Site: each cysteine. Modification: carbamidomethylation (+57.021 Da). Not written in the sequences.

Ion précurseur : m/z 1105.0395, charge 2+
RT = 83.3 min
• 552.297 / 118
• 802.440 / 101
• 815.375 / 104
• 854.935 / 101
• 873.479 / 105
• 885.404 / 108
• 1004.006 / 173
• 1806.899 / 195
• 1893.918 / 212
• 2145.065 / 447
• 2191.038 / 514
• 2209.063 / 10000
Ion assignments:
ion	m/z
y4	552.297
y6	802.440
y7	873.479
y15	1806.899
y16	1893.918
y17++	1004.006
b8-H2O	815.375
b16-NH3++	885.404
precursor	2209.063
Leading candidate: DSLSTDTLQM[Oxidation]VEAHIEYLK (90%)
Calculated monoisotopic mass: 2208.0620 Da
Mass error: +1.1 ppm
Explained intensity: 91%
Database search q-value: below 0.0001
Residues whose order the peaks leave open: D1-S2, T5-E12, H14-I15, E16-K19

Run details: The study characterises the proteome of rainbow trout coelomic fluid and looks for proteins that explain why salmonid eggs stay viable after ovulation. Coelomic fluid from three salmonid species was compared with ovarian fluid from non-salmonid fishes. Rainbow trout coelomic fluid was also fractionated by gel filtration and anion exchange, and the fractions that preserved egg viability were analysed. Proteolysis: trypsin. What were the spectra measured on? timsTOF Pro.